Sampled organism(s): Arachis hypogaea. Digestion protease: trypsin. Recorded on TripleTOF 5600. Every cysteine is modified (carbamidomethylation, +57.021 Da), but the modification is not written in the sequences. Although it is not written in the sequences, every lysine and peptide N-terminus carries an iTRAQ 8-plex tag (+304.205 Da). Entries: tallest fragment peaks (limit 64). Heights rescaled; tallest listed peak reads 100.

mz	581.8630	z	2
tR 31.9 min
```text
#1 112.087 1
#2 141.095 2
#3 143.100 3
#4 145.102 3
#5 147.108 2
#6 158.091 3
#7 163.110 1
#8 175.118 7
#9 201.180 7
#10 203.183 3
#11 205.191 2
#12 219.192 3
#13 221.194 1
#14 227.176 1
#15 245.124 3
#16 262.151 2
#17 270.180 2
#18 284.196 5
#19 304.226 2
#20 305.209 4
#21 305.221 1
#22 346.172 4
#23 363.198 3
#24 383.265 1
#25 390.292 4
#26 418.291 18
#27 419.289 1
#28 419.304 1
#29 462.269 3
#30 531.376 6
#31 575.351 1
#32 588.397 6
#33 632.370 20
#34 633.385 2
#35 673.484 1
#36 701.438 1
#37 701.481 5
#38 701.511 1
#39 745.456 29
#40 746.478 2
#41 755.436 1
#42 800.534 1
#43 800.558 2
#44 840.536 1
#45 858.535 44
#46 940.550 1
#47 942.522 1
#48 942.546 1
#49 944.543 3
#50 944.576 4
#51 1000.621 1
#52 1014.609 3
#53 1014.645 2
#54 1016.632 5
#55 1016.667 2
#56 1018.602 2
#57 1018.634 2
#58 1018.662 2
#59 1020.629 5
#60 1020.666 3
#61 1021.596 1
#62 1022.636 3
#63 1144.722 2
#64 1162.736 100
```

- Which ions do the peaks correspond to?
  112.09 imm. R-NH3, 158.09 y1-NH3, 175.12 y1, 245.12 y2-NH3, 262.15 y2, 270.18 int GLV, 284.20 int IGL, 346.17 y3-NH3, 363.20 y3, 383.27 int IGLV, 418.29 b1, 462.27 y4, 531.38 b2, 575.35 y5, 588.40 b3, 632.37 y6, 701.48 b4, 745.46 y7, 800.56 b5, 1162.74 precursor

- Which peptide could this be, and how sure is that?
  LIGLVTSR 99%

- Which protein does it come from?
  Delta-1-pyrroline-5-carboxylate synthase (Ahy_B04g072623, A0A444ZNE3), residues 502 to 509; number of other genes with the same peptide: 3.

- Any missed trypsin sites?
  None.

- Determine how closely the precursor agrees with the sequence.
  Calculation gives m/z 581.8767, hence an error of -23.5 ppm.